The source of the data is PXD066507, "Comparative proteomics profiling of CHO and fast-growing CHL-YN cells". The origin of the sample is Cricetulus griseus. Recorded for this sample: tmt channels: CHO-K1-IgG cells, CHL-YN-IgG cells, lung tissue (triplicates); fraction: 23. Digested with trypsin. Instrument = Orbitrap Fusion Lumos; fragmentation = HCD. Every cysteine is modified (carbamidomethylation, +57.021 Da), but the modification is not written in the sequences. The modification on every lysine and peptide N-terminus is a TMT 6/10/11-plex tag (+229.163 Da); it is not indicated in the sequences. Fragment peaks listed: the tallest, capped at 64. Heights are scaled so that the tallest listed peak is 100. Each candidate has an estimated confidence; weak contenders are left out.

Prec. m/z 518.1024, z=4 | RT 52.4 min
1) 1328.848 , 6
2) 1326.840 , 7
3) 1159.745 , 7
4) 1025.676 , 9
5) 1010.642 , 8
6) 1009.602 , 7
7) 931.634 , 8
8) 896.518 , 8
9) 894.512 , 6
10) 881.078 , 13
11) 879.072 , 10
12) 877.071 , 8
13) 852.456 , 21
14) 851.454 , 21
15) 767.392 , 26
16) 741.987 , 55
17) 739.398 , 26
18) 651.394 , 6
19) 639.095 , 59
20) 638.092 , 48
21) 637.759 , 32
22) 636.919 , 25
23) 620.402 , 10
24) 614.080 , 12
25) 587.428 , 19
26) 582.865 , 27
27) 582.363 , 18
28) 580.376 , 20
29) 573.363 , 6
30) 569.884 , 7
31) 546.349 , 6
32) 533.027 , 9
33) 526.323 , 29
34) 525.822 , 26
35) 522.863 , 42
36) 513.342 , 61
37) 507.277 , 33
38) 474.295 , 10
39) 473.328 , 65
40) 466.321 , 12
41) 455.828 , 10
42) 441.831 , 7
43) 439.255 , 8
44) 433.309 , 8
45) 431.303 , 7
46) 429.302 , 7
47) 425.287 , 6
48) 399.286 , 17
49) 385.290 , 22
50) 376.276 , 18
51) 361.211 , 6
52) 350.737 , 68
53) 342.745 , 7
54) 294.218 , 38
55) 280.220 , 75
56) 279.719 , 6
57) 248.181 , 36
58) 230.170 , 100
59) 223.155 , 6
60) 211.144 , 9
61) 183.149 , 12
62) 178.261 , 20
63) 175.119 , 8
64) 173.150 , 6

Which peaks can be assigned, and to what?
376.28 y1
473.33 y2
931.63 y4
466.32 y4^2
522.86 y5^2
1159.75 y6
580.38 y6^2
636.92 y7^2
741.99 y9^2
587.43 b1
294.22 b1^2
342.75 b2^2
399.29 b3^2
455.83 b4^2
1025.68 b5
513.34 b5^2
569.88 b6^2
620.40 b7^2
533.03 b8^3
439.26 int. PIID
230.17 whole tag

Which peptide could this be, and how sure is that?
KPIIDITKPK
Match confidence: very high, 99%